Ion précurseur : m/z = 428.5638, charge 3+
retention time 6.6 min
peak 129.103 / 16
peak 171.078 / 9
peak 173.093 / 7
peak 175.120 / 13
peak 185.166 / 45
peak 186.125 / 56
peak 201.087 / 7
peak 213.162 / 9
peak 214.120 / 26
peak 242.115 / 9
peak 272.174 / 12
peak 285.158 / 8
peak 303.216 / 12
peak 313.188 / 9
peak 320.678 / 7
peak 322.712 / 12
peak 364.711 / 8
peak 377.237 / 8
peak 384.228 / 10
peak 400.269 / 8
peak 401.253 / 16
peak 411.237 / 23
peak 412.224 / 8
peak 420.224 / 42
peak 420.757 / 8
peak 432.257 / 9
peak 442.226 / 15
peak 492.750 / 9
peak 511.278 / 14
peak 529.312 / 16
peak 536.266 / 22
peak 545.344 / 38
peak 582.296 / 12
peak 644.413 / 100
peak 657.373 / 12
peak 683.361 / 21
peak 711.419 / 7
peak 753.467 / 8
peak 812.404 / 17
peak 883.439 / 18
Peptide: LVSTAETAHQAR (confidence 0.99)
Modifications: none
Chemical formula: C53H90N18O19
Explained intensity: 26%
Cleavages seen: 7 of 11
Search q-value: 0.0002
Source protein: Sigma-54-dependent Fis family transcriptional regulator (C3Y92_00805, A0A4P6HGH8)
Position in protein: 30-41
Measured neutral mass: 1282.670 Da
Explained peaks:
peak 129.103 / 16 [unknown]
peak 171.078 / 9 [unknown]
peak 173.093 / 7 [unknown]
peak 175.120 / 13 [y1]
peak 185.166 / 45 [a2]
peak 186.125 / 56 [unknown]
peak 201.087 / 7 [unknown]
peak 213.162 / 9 [b2]
peak 214.120 / 26 [unknown]
peak 242.115 / 9 [unknown]
peak 272.174 / 12 [unknown]
peak 285.158 / 8 [unknown]
peak 303.216 / 12 [unknown]
peak 313.188 / 9 [unknown]
peak 320.678 / 7 [unknown]
peak 322.712 / 12 [unknown]
peak 364.711 / 8 [unknown]
peak 377.237 / 8 [unknown]
peak 384.228 / 10 [unknown]
peak 400.269 / 8 [unknown]
peak 401.253 / 16 [unknown]
peak 411.237 / 23 [unknown]
peak 412.224 / 8 [unknown]
peak 420.224 / 42 [unknown]
peak 420.757 / 8 [unknown]
peak 432.257 / 9 [unknown]
peak 442.226 / 15 [y8^2]
peak 492.750 / 9 [y9^2]
peak 511.278 / 14 [y4]
peak 529.312 / 16 [unknown]
peak 536.266 / 22 [y10^2]
peak 545.344 / 38 [unknown]
peak 582.296 / 12 [unknown]
peak 644.413 / 100 [unknown]
peak 657.373 / 12 [unknown]
peak 683.361 / 21 [y6]
peak 711.419 / 7 [unknown]
peak 753.467 / 8 [unknown]
peak 812.404 / 17 [y7]
peak 883.439 / 18 [y8]

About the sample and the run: The proteins underwent trypsin digestion. Fragmentation was carried out by HCD, with Orbitrap Exploris 480 as the instrument.